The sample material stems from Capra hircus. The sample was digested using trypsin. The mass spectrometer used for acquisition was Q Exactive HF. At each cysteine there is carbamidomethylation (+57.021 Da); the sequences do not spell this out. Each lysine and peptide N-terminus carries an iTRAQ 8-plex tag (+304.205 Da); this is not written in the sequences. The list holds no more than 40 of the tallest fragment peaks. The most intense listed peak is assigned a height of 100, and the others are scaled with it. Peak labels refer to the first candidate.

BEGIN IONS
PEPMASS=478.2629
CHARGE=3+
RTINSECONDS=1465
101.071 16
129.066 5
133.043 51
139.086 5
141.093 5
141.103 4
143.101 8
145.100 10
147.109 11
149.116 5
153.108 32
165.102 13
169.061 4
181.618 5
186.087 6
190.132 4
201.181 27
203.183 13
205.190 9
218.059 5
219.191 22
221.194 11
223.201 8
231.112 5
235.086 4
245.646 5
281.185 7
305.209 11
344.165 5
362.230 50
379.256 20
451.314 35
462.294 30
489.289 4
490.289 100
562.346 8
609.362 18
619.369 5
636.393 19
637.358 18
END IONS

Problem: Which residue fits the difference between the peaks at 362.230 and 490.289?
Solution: Difference 128.059, in line with glutamine (Q) (residue mass 128.059).

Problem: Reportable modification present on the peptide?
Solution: Negative.

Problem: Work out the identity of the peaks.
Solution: 490.289 b2, 133.043 Imm-C(cam), 362.230 b1, 451.314 y1, 462.294 a2, 636.393 y3, 637.358 b3, 609.362 a3, 101.071 Imm-Q, 305.209 whole tag, 562.346 y2-17, 186.087 int(GQ), 619.369 y3-17, 218.059 int(CG)

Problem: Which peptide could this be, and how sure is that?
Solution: GQFCGQK
How sure: 0.98

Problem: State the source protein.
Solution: Choline transporter-like protein (A0A8C2NMN7), residues 71 to 77 (not unique: other genes encoding it, 3).

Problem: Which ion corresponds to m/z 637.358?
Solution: The signal at m/z 637.358 is annotated b3: the first 3 residues (GQF), charge 1+.